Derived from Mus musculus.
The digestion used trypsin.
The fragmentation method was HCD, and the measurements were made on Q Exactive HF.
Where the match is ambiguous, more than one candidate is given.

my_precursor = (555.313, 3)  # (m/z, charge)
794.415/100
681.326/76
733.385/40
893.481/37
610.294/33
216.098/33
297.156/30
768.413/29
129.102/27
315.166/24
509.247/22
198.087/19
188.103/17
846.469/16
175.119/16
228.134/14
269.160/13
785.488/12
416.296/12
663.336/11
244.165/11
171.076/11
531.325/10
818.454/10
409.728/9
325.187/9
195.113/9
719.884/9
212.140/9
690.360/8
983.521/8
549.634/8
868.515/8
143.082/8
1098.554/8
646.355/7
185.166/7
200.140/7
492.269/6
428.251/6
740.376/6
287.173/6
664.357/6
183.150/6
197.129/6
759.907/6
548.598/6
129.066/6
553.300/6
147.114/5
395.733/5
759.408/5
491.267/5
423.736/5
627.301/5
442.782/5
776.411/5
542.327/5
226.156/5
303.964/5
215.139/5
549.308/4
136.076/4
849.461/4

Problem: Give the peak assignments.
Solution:
175.119  y1
200.140  y3-NH3++
226.156  b2
315.166  y5-NH3++
325.187  internal PLN
409.728  b7++
416.296  y3
423.736  y7++
492.269  y8++
531.325  y4
549.308  p-H2O+++
549.634  p-NH3+++
553.300  internal PLNID
646.355  y5
663.336  y11++
664.357  b6-NH3
690.360  internal PLNIDH
719.884  y12++
733.385  y6
759.408  y13-H2O++
759.907  y13-NH3++
768.413  y13++
818.454  b7
846.469  y7
983.521  y8
1098.554  y9

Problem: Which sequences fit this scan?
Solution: {"KPLNIDHLSDDKLR": "probable"}
Looks chimeric with: NTVIATGGYGR (2+, m/z 554.79): b2 216.098, b4 428.251, y5 509.247, y6 610.294, y8 794.415, y9 893.481